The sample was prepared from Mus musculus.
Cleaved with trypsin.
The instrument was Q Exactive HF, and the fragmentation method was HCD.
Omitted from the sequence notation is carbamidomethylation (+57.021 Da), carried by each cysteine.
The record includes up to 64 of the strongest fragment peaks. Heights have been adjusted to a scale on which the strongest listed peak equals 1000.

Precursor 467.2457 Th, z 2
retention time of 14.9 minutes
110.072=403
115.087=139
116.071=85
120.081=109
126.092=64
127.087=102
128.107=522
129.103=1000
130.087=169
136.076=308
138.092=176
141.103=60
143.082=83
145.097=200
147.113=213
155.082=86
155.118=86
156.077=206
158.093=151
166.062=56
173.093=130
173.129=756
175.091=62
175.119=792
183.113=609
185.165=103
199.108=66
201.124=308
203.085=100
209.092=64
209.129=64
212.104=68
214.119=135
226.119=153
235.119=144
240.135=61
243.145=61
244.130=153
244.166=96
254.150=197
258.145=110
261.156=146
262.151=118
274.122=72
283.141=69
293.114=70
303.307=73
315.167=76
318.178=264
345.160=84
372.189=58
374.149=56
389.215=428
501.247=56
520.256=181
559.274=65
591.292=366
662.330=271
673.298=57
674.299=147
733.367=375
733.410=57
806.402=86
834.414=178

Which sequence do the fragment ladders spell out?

Precursor m/z 467.2457 at 2+ works out to 932.477 Da neutral mass.

y ladder, read from the C-terminal end, beginning with water plus a proton (19.018):
y1 147.113: +128.095 = K
y2 261.156: +114.043 = N
y3 318.178: +57.022 = G
y4 389.215: +71.037 = A
y5 520.256: +131.041 = M
y6 591.292: +71.036 = A
y7 662.330: +71.038 = A
y8 733.367: +71.037 = A
y9 834.414: +101.047 = T
From the final y ion to the full peptide (MH+): 99.07 = V

The matching sequence is VTAAAMAGNK, which has a calculated mass of 932.475 Da.

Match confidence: 99%
Identified fragments:
ion	m/z
y1 +K	147.11
y2 +N	261.16
y3 +G	318.18
y4 +A	389.22
y5 +M	520.26
y6 +A	591.29
y7 +A	662.33
y8 +A	733.37
y9 +T	834.41
b2 +VT	201.12
y1-H2O	129.10
y1-NH3	130.09
y2-H2O	243.15
y2-NH3	244.13
y4-NH3	372.19
b2-H2O	183.11
b3-H2O	254.15
a2	173.13
a3	244.17
int AA-CO	115.09
int AA	143.08
int TA-CO	145.10
int TA-H2O	155.08
int TA	173.09
int AM-CO	175.09
int AM	203.09
int AAA	214.12
int AAM	274.12
int TAAA	315.17
int AAAM	345.16
int MAGN	374.15